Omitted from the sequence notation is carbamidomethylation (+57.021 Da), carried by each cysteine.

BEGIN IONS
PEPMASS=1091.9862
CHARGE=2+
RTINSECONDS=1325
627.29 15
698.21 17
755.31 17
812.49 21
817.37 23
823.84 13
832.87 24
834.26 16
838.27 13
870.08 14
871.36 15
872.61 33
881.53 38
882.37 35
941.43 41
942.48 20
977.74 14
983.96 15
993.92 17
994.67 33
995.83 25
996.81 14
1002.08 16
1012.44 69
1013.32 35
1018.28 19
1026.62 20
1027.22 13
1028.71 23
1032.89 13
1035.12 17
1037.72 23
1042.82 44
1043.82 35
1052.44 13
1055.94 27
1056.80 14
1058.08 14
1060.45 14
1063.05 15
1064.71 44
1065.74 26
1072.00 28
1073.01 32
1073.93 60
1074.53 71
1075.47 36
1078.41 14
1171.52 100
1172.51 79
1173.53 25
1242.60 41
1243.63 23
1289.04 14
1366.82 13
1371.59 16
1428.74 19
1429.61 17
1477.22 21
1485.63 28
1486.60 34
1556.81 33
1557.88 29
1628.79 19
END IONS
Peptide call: AAAEAAAAAGGEAPGAEGGGGGGGADGR
Estimated confidence: 0.90
Other contenders: none
Mods: none | Molecular formula: C85H135N31O37 | Calculated monoisotopic mass: 2181.9635 Da | Precursor error: -2.6 ppm | Matched intensity: 44% | Bond coverage: 8 of 27 | Order not shown by the fragments: A1-A8, G15-E17, G18-R28
Peak annotations:
817.37	y11
1074.53	y14 +GAE
1171.52	y15 +P
1242.60	y16 +A
1371.59	y17 +E
1428.74	y18 +G
1485.63	y19 +G
1556.81	y20 +A
627.29	b8
698.21	b9 +A
755.31	b10 +G
812.49	b11 +G
941.43	b12 +E
1012.44	b13 +A
942.48	b12+i
1013.32	b13+i
1075.47	y14+i
1172.51	y15+i
1243.63	y16+i
1429.61	y18+i
1557.88	y20+i

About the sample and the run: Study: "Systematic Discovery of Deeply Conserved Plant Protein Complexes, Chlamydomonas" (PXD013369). The sample was obtained from Chlamydomonas reinhardtii. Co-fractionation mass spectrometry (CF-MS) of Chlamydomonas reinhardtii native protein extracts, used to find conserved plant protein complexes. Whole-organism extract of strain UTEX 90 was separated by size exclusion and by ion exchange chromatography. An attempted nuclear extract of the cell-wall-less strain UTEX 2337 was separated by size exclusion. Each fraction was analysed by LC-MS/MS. Recorded for this sample: run type: fraction series; material: whole cells; fraction: 50. enzyme=trypsin. Frag. method: CID. MS2 resolution: low (0.5 m/z tolerance).